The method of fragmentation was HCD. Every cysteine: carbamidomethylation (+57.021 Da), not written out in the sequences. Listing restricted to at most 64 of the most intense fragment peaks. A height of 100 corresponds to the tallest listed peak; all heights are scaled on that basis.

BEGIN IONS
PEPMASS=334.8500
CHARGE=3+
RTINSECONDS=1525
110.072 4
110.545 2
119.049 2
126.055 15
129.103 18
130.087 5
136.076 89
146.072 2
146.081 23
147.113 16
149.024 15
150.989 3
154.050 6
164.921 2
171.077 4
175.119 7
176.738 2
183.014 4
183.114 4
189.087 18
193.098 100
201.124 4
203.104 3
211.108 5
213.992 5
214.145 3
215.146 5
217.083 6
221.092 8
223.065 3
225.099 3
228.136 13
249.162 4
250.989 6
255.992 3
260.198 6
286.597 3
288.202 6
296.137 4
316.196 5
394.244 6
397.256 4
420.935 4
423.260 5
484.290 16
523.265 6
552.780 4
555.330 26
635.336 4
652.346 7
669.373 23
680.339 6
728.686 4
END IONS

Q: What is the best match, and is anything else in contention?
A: GYINASHIK (0.99)

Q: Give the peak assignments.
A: 110.072 = H immonium | 129.103 = y1-H2O | 130.087 = y1-NH3 | 136.076 = Y immonium | 147.113 = y1 | 193.098 = a2 | 221.092 = b2 | 225.099 = SH internal | 228.136 = IN internal | 260.198 = y2 | 296.137 = ASH internal | 397.256 = y3 | 484.290 = y4 | 555.330 = y5 | 652.346 = y6-NH3 | 669.373 = y6

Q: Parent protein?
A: Tyrosine-protein phosphatase non-receptor type 14 (PTPN14, Q15678), residues 961 to 969; number of other genes with the same peptide: 1.

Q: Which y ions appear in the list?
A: y1, y2, y3, y4, y5 and y6.